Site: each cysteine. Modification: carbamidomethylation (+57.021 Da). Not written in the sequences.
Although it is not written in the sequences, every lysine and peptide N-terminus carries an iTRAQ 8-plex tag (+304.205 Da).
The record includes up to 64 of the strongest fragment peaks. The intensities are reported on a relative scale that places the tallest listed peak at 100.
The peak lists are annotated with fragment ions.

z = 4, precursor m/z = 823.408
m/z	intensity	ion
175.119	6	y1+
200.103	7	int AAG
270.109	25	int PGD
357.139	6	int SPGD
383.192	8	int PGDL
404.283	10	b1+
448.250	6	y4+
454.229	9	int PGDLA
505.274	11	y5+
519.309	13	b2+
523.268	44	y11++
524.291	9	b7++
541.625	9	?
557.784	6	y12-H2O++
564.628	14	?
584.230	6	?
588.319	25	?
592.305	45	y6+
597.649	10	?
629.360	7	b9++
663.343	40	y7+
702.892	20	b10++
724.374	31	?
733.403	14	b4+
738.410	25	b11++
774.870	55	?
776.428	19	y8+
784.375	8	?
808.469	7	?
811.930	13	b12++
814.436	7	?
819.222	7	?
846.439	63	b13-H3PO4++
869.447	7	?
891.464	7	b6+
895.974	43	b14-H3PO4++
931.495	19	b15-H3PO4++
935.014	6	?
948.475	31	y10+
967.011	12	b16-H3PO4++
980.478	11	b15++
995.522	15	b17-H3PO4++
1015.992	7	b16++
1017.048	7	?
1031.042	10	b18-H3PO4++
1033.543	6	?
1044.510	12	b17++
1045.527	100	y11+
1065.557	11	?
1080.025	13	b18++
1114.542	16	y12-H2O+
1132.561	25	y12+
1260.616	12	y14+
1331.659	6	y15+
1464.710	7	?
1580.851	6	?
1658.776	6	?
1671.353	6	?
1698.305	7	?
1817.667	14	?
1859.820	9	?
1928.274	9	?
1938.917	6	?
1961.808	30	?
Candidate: VDVDTGRPLFAM[Oxidation]S[Phospho]VAAGASPGDLASGVSSR
Estimated probability: 0.99
Modified residues: oxidation on M12 and phosphorylation on S13; Intensity explained: 70%; Bond coverage: 21 of 29; Order taken from the database: V3-D4, T5-G6, P8-L9, S13-A15, G21-D22, V27-S29

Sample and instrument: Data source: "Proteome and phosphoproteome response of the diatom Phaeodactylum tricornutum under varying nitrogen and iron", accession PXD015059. Taxon: Phaeodactylum tricornutum. Conditions of this sample: material: cells; fraction: fraction 2. Note that the instrument was LTQ Orbitrap Velos.